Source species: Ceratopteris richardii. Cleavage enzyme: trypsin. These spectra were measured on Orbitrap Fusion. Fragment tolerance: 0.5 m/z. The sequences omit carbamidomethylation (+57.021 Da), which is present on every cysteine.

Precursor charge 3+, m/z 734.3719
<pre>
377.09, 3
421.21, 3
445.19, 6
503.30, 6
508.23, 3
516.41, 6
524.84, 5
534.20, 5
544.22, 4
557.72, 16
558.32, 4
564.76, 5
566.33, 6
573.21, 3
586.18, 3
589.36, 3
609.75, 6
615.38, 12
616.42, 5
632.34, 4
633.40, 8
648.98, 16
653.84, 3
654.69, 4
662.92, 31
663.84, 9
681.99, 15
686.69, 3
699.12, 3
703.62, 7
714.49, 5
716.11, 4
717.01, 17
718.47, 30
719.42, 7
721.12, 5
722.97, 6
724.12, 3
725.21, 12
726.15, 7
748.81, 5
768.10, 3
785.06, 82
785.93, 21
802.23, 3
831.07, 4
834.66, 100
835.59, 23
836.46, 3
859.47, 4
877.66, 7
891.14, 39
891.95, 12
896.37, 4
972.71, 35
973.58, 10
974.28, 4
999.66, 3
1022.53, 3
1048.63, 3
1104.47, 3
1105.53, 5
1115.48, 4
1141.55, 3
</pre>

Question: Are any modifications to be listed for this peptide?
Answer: No, none.

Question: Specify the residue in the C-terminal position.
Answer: Arginine, symbol R.

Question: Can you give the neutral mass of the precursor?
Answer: With 1.00728 as the proton mass, (m/z − 1.00728) × 3 = 2200.094 Da.

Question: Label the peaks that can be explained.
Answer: 557.72: y9++ | 662.92: y11++ | 785.06: y13++ | 891.14: y15++ | 972.71: y16++ | 681.99: y17+++ | 421.21: b4+ | 633.40: b6+ | 718.47: y12-H2O++ | 615.38: b6-H2O+ | 834.66: y14++ or b15++ | 616.42: b6-H2O+ M+1

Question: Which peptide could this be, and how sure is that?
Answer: ASVYLVDEPLPEEPKEETR [0.99]

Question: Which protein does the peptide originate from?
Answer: Uncharacterized protein (KP509_09G022000, A0A8T2TYN5), residues 126 to 144.

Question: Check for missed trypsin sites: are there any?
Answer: Missed cleavage count: 1; located after K15.